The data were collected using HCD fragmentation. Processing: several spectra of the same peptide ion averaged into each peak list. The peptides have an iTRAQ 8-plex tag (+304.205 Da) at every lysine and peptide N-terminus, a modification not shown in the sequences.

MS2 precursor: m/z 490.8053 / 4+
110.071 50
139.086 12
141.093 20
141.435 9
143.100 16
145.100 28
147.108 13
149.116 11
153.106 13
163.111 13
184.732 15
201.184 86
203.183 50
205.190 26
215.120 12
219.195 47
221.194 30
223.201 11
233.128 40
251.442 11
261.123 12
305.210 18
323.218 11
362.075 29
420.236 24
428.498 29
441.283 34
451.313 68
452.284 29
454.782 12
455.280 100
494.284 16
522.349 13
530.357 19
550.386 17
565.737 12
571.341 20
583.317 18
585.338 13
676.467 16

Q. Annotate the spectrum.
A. 455.280 = b3(2+); 451.313 = y1; 420.236 = b1; 305.210 = tag ion; 550.386 = y2; 585.338 = b5(2+)

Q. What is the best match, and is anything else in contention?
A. DGKPYIQVK
Conf.: almost certain

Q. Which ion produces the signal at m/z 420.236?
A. The ion observed at m/z 420.236 is b1. It represents the first residue (D), charge 1+.

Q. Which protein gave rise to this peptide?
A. Heat shock 70 kDa protein BIP1 (BIP1, Q9LKR3), residues 129 to 137; it is shared, with other genes numbering 2.